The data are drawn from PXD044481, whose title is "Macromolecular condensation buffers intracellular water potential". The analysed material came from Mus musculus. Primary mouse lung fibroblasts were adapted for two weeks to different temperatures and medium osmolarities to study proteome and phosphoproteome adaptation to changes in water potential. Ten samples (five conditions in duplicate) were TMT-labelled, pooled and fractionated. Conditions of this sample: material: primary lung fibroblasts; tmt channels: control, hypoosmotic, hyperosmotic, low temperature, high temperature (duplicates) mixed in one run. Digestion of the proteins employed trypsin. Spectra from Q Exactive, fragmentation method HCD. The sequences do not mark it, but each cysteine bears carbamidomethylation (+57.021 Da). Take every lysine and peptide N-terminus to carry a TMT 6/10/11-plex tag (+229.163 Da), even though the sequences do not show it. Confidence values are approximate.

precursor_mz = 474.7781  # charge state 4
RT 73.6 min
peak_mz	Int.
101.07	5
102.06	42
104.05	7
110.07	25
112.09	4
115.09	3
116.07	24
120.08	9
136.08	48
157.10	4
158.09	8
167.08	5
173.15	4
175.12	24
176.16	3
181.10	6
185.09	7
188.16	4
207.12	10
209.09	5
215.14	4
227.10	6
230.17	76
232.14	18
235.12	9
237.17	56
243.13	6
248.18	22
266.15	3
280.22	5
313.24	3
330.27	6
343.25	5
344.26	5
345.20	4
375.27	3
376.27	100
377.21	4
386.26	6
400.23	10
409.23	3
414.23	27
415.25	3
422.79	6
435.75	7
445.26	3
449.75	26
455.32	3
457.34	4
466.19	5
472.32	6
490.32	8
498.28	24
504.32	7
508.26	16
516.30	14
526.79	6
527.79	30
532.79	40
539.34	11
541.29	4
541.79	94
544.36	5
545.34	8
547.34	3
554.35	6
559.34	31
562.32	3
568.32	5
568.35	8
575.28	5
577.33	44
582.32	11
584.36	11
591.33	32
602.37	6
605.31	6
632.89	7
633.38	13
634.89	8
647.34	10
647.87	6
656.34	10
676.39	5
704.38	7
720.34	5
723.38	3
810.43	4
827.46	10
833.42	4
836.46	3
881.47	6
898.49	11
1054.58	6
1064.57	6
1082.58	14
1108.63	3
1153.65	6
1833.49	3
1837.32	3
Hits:
#1 RTPNEAPSVLEPK (secure, 99%)
Monoisotopic mass: 1895.0882 Da | Error: -2.6 ppm | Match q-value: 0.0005 | Source protein: Arginine/serine-rich protein PNISR (Pnisr, A2AJT4) | Position in protein: 484-496 | Organism: Mus musculus
Peak labels: 102.06 immonium E, 112.09 immonium R-NH3, 230.17 intact tag, 237.17 y2(2+), 376.27 y1, 414.23 b5(2+), 449.75 b6(2+), 455.32 y2-H2O, 498.28 b7(2+), 532.79 b8-H2O(2+), 541.79 b8(2+), 582.32 b9-H2O(2+), 584.36 y3-H2O, 591.33 b9(2+), 602.37 y3, 647.87 b10(2+), 810.43 b5-NH3, 827.46 b5, 881.47 b6-NH3, 898.49 b6, 1054.58 a8, 1064.57 b8-H2O, 1082.58 b8
Likely also present: SAGAMLKPHAPK, charge 4, m/z 474.54; its peaks: 445.26 b3, 516.30 b4, 544.36 y3, 647.34 b5